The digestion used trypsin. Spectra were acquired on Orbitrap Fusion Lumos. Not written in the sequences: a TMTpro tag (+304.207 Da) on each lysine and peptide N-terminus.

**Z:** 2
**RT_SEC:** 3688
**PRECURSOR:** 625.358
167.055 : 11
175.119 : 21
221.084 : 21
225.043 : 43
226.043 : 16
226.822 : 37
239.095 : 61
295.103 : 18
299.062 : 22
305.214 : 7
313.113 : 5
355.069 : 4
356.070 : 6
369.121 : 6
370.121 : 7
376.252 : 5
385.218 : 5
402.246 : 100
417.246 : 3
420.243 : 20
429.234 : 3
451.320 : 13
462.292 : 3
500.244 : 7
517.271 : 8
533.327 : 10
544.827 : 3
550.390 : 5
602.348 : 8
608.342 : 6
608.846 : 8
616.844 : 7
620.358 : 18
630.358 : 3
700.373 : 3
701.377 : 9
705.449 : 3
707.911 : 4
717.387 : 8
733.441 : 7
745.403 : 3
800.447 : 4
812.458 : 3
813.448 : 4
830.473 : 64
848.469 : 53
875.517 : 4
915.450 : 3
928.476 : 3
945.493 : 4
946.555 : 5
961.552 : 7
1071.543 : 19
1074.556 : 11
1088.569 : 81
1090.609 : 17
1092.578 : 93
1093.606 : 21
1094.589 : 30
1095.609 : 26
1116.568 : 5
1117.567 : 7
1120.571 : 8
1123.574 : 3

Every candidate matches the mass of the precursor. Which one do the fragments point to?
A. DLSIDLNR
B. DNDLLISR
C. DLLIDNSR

Candidate A. How many b and y ions does each candidate match? 12 for A, 3 for B and 5 for C.

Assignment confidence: confident, 99%
Fragment annotation: 175.119 -> y1+; 305.214 -> cleaved tag; 385.218 -> y3-NH3+; 402.246 -> y3+; 420.243 -> b1+; 429.234 -> int(LSID); 500.244 -> y4-NH3+; 517.271 -> y4+; 533.327 -> b2+; 602.348 -> b3-H2O+; 616.844 -> p-NH3++; 620.358 -> b3+; 630.358 -> y5+; 705.449 -> a4+; 717.387 -> y6+; 733.441 -> b4+; 812.458 -> y7-H2O+; 813.448 -> y7-NH3+; 830.473 -> y7+; 848.469 -> b5+; 961.552 -> b6+